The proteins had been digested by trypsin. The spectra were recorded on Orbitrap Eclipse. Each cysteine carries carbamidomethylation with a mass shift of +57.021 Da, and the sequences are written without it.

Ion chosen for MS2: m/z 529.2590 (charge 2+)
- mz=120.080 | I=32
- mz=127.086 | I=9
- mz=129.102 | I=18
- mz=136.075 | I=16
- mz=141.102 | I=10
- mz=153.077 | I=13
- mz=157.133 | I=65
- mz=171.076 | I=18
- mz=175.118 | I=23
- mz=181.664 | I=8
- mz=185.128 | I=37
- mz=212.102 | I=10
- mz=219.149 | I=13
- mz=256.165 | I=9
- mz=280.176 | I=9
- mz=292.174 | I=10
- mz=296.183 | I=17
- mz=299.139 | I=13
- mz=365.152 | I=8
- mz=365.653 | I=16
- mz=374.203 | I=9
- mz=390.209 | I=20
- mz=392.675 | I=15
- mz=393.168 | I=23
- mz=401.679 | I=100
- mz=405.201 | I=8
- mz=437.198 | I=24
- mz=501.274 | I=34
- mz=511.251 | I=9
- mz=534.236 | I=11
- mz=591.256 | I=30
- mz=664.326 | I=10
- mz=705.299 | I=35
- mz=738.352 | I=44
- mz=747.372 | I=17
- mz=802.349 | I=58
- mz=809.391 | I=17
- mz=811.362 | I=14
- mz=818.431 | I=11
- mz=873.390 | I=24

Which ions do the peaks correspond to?
* 175.118 = y1
* 534.236 = y4
* 591.256 = y5
* 705.299 = y6
* 802.349 = y7
* 401.679 = y7 2+
* 873.390 = y8
* 437.198 = y8 2+
* 185.128 = b2
* 256.165 = b3
* 738.352 = y7-CH4SO
* 392.675 = y7-H2O 2+
* 393.168 = y7-NH3 2+
* 809.391 = y8-CH4SO
* 405.201 = y8-CH4SO 2+
* 157.133 = a2
* 212.102 = internal-PN

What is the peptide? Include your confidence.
{"AIAPNGPM[+15.9949]DR": "99%"}

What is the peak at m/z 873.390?
Peak at m/z 873.390, assigned y8: the last 8 residues (APNGPMDR), charge 1+.

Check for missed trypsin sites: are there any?
Missed sites: 0.